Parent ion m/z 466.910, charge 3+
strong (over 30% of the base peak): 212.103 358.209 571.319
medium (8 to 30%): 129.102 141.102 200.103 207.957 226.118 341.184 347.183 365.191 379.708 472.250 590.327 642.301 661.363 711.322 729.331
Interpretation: NIHYNSVVNPNK, probability 99%
Monoisotopic mass: 1397.7052 Da; Share of listed intensity explained: 76%; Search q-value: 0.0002; Observed mass: 1397.708 Da
Matched peaks:
  129.10 y1-H2O
  212.10 int. NP
  341.18 y3-NH3
  347.18 b3-H2O
  358.21 y3
  365.19 b3
  472.25 y4
  571.32 y5
  642.30 b5
  711.32 b6-H2O
  729.33 b6

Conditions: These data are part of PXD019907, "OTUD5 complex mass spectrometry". The sample material stems from Homo sapiens. Sample details: strain: Hep3B; material: nuclear extract; genotype: stable Flag-OTUD5 overexpression; treatment: bait: Flag-OTUD5; medium: DMEM with 10% FBS; extract: anti-Flag M2 immunoprecipitation. Digest: trypsin. The instrument was Q Exactive HF, and the fragmentation method was HCD.